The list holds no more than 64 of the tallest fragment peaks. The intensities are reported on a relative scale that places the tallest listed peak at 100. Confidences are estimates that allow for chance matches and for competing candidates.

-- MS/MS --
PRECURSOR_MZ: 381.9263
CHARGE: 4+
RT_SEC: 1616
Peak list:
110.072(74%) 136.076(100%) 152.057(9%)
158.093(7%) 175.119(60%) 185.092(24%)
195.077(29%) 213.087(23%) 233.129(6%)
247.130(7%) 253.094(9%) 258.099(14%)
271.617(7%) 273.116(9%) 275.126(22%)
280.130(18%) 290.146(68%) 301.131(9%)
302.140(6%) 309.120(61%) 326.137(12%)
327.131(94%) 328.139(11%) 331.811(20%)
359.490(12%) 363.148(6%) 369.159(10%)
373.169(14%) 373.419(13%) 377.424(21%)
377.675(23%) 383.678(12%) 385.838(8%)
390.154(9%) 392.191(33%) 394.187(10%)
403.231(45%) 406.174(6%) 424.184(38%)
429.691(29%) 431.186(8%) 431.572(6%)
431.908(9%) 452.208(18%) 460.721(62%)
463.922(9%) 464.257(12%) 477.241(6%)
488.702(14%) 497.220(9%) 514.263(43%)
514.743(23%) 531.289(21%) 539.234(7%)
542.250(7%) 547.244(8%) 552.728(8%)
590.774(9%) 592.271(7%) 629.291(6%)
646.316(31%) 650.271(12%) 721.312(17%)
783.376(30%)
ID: [+42.0106]-TSNPYHHDQLDR (near certain)
Modified residues: acetylation on the N-terminus
Precursor mass error: +0.5 ppm
Explained intensity: 69%
Bond coverage: 9 of 11
From protein: Cyclin-dependent kinase 8 (CDK8, P49336)
Observed mass: 1523.676 Da
Peak annotations: 136.076 imm. Y; 327.131 b3-H2O; 110.072 imm. H; 290.146 y2; 460.721 y7^2; 175.119 y1; 403.231 y3; 514.263 y4-NH3; 424.184 b4-H2O; 392.191 y6^2; 646.316 y5; 783.376 y6; 377.675 prec-H2O^4+i; 213.087 b2-H2O; 275.126 int(HH); 377.424 prec-H2O^4; 531.289 y4; 452.208 y7-NH3^2; 488.702 b8-H2O^2; 383.678 y6-NH3^2; 650.271 int(PYHHD); 394.187 y9^3; 253.094 int(HD); 301.131 int(YH); 390.154 int(HHD); 590.774 y9^2; 552.728 b9-H2O^2; 431.186 b7-H2O^2; 247.130 int(HH-CO); 542.250 y8^2; 158.093 y1-NH3; 363.148 b6-NH3^2; 629.291 y5-NH3

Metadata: The specimen is from Homo sapiens. Protease for the digest: trypsin. Acquired with HCD fragmentation.